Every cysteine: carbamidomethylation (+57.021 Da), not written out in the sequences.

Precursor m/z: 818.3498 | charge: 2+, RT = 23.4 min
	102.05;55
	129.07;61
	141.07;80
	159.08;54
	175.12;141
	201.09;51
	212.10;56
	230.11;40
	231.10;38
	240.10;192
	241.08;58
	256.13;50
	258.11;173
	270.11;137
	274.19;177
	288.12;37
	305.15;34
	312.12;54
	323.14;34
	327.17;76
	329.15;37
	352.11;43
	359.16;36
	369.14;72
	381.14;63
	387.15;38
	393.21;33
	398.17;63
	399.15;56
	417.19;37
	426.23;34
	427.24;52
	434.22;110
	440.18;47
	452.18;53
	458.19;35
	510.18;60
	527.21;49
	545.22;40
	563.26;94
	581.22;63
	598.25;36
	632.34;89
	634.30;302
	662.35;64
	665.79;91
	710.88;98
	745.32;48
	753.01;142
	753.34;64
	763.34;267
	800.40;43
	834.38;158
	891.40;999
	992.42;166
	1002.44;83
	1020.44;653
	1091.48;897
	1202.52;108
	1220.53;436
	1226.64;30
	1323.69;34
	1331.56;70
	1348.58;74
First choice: GTEQEAEGAEAECVR
Assignment confidence: 0.99
Modifications: only the fixed ones
Organism: Toxoplasma gondii
Ion assignments: E immonium 102.05; int GA 129.07; b2-H2O 141.07; b2 159.08; y1 175.12; int EA 201.09; int EQ-CO 230.11; int TE 231.10; int EQ-H2O 240.10; int EQ 258.11; b3-H2O 270.11; y2 274.19; b3 288.12; int QEA 329.15; int TEQ 359.16; int EQE-H2O 369.14; int EQE 387.15; b4-H2O 398.17; b4-NH3 399.15; y3-NH3 417.19; y3 434.22; int EQEA 458.19; b5-H2O 527.21; b5 545.22; y4 563.26; b6-H2O 598.25; y5 634.30; y12-H2O(2+) 665.79; y6 763.34; y7 834.38; y8 891.40; y9 1020.44; y10 1091.48; y11-H2O 1202.52; y11 1220.53; y12-NH3 1331.56; y12 1348.58

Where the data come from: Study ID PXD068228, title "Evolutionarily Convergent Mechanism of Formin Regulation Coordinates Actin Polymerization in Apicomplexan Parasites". Sample from Toxoplasma gondii ME49. The study asks how formin 1 (FRM1) in Toxoplasma gondii is positioned at the parasite apex and regulated during the switch from intracellular replication to motility. Proteins bound to beads, likely co-purifying with FRM1, were identified by mass spectrometry; this revealed a complex with a protein methyltransferase. Sample details: strain: ME49; extract: in-gel tryptic digest. enzyme=trypsin. Acquisition instrument: Orbitrap Eclipse.